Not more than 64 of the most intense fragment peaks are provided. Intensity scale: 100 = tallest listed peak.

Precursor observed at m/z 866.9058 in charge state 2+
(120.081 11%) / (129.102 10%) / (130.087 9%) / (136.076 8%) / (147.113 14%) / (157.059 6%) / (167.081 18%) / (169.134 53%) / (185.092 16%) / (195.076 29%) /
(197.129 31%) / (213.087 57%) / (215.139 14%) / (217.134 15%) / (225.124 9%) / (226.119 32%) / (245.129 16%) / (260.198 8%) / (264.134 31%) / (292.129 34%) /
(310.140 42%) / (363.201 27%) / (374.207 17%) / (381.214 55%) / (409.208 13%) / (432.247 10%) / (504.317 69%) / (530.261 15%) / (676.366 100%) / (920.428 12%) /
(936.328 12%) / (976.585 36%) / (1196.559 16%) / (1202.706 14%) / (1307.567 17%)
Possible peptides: {"[Delta:H(2)C(2)]-EGPVQFEEDPFGLDK": "90%"}
Mods: an acetaldehyde adduct on the N-terminus
Calculated mass: 1731.7992 Da
Explained intensity: 66%
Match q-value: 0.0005
Protein match: SNW domain-containing protein 1 (SNW1, Q13573)
Observed mass: 1731.797 Da
Order not fixed by the main ion series: E1-G2, F6-E7, E8-D9, P10-F11, G12-D14
Annotated peaks:
* 147.113 = y1 +K
* 432.247 = y4 +GLD
* 676.366 = y6 +PF
* 920.428 = y8 +ED
* 1196.559 = y10 +FE
* 213.087 = b2 +[Delta:H(2)C(2)]-EG
* 310.140 = b3 +P
* 409.208 = b4 +V
* 129.102 = y1-18
* 130.087 = y1-17
* 1307.567 = y11-17
* 195.076 = b2-18
* 292.129 = b3-18
* 185.092 = a2
* 381.214 = a4
* 169.134 = internal-PV-28
* 197.129 = internal-PV
* 217.134 = internal-PF-28
* 245.129 = internal-PF
* 530.261 = internal-PFGLD
* 120.081 = F immonium

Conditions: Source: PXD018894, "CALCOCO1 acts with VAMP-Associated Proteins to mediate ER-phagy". The biological source of the sample is Homo sapiens. Sample details: strain: Flp-In T-REx HEK293; material: cell lysate; genotype: stable expression of EGFP-CALCOCO1; treatment: bait: EGFP-CALCOCO1; extract: GFP immunoprecipitate. Proteolytic enzyme: trypsin. Spectra were recorded on Q Exactive using HCD fragmentation.